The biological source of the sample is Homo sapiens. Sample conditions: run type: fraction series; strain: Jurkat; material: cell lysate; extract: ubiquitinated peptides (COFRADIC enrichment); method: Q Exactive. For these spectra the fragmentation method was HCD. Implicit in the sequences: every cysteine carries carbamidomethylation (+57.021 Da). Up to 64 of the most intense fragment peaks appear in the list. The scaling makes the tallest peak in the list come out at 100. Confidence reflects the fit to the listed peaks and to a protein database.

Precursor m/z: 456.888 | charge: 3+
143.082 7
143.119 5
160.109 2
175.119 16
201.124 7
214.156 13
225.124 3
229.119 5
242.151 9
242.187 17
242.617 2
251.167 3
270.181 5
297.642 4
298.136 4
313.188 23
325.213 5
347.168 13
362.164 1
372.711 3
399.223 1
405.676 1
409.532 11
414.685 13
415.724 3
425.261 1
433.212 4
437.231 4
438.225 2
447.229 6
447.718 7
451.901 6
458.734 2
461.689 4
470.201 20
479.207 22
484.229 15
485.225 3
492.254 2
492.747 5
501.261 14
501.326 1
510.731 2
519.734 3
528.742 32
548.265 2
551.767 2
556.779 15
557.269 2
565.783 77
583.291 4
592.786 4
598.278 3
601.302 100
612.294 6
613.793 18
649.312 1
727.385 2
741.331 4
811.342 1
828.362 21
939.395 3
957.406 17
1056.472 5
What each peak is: y1 +R = 175.119, y3 +GD = 347.168, y4 +H = 484.229, y4++ = 242.617, y6 +EQ = 741.331, y7 +S = 828.362, y7++ = 414.685, y8 +E = 957.406, y8++ = 479.207, y9 +V = 1056.472, y9++ = 528.742, y10++ +K[Acetyl] = 613.793, y10+++ = 409.532, y11++ +A = 649.312, y11+++ = 433.212, b2 +AA = 143.082, b3 +K[Acetyl] = 313.188, y5-H2O++ = 297.642, y5-NH3++ = 298.136, y6-H2O++ = 362.164, y7-NH3 = 811.342, y7-H2O++ = 405.676, y8-H2O = 939.395, y8-H2O++ = 470.201, y9-H2O++ = 519.734, internal VE-CO = 201.124, internal AK[Acetyl]-CO = 214.156, internal VE = 229.119, internal AK[Acetyl] = 242.151, internal K[Acetyl]V-CO = 242.187, internal K[Acetyl]V = 270.181, internal K[Acetyl]VE = 399.223, imm(K(ac)) = 143.119
First choice: AAK[Acetyl]VESEQHGDR
Assignment confidence: 0.55
Not ruled out: [Acetyl]-AAKVESEQHGDR, 0.45
The fragments leave the site open.
Protein match: DnaJ homolog subfamily C member 13 (DNAJC13, O75165); Position in protein: 1734-1745; Species: Homo sapiens; Measured neutral mass: 1367.642 Da